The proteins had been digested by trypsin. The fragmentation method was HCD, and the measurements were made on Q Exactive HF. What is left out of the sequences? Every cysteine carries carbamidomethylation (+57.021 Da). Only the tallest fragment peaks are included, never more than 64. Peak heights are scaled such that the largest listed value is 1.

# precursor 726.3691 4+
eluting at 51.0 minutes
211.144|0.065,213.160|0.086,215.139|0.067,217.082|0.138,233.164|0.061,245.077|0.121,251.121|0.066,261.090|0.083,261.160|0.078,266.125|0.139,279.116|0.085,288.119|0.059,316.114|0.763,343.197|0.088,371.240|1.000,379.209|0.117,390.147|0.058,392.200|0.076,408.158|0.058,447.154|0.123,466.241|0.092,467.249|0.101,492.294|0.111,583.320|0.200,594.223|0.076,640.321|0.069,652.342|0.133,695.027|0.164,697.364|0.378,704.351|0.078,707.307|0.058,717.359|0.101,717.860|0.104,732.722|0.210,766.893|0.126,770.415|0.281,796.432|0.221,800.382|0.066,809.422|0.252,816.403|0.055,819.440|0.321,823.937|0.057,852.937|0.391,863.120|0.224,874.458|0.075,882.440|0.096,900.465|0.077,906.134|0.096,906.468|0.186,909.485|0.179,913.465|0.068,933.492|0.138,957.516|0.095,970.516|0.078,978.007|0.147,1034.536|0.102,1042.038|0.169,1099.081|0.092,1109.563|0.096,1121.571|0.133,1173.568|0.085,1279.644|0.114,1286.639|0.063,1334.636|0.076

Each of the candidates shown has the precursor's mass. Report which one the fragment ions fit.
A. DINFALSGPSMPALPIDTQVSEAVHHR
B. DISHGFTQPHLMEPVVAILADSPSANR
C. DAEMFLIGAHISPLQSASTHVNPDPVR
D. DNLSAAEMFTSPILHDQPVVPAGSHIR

C, sequence DAEMFLIGAHISPLQSASTHVNPDPVR.

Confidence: 0.99
Fragment assignments:
| m/z | ion |
|---|---|
| 211.144 | internal-PL |
| 233.164 | internal-FL-CO |
| 251.121 | internal-MF-CO |
| 261.090 | internal-EM |
| 261.160 | internal-FL |
| 266.125 | internal-GAH |
| 279.116 | internal-MF |
| 288.119 | a3 |
| 316.114 | b3 |
| 371.240 | y3 |
| 379.209 | internal-IGAH |
| 390.147 | internal-EMF-H2O |
| 392.200 | internal-MFL |
| 408.158 | internal-EMF |
| 447.154 | b4 |
| 467.249 | y8++ |
| 583.320 | y5 |
| 594.223 | b5 |
| 640.321 | y12++ |
| 652.342 | y18+++ |
| 695.027 | y20+++ |
| 697.364 | y6 |
| 704.351 | y13++ |
| 707.307 | b6 |
| 732.722 | y21+++ |
| 770.415 | y22+++ |
| 796.432 | y7 |
| 809.422 | y15++ |
| 819.440 | y23+++ |
| 852.937 | y16++ |
| 863.120 | y24+++ |
| 882.440 | b17-H2O++ |
| 900.465 | y17-H2O++ |
| 906.134 | y25+++ |
| 906.468 | y25+++ 13C |
| 909.485 | y17++ |
| 933.492 | y8 |
| 978.007 | y18++ |
| 1034.536 | y9 |
| 1042.038 | y20++ |
| 1121.571 | y10 |
| 1279.644 | y12 |